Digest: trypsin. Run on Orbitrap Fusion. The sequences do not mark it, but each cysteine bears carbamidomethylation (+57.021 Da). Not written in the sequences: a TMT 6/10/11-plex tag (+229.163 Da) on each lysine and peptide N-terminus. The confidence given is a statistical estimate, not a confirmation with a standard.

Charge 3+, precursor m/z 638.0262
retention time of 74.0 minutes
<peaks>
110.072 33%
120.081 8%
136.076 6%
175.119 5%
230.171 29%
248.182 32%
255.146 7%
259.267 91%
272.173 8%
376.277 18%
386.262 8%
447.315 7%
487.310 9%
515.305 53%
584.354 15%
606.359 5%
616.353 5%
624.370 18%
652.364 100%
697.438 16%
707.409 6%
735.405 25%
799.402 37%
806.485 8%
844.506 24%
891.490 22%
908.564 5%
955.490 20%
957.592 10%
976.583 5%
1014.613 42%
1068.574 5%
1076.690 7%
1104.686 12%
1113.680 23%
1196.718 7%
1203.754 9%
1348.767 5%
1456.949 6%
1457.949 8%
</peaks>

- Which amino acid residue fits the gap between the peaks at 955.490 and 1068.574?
  The match is leucine or isoleucine (L/I): gap 113.084, residue mass 113.084.

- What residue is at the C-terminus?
  Arginine, written R.

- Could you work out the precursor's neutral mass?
  Multiplying (m/z − 1.00728) by 3 gives a neutral mass of 1911.057 Da.

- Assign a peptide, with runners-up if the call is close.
  GVEHM(ox)VGLFINVVPR
Conf.: 0.99
Lower-ranked matches: none in contention

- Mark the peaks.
  y1 = 175.119 | y2 = 272.173 | y5 = 584.354 | y6 = 697.438 | y7 = 844.506 | y8 = 957.592 | y9 = 1014.613 | y10 = 1113.680 | b2 = 386.262 | b3 = 515.305 | b4 = 652.364 | b5 = 799.402 | b7 = 955.490 | b8 = 1068.574 | y2-NH3 = 255.146 | y11-CH4SO = 1196.718 | b5-CH4SO = 735.405 | b7-CH4SO = 891.490 | a3 = 487.310 | a4 = 624.370 | imm(H) = 110.072 | imm(F) = 120.081 | whole tag = 230.171

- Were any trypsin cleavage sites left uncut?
  None present.

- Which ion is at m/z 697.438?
  m/z 697.438 is identified as y6, representing the last 6 residues (INVVPR), charge 1+.

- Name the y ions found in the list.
  y1, y2, y5, y6, y7, y8, y9 and y10.

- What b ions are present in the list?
  b2, b3, b4, b5, b7 and b8.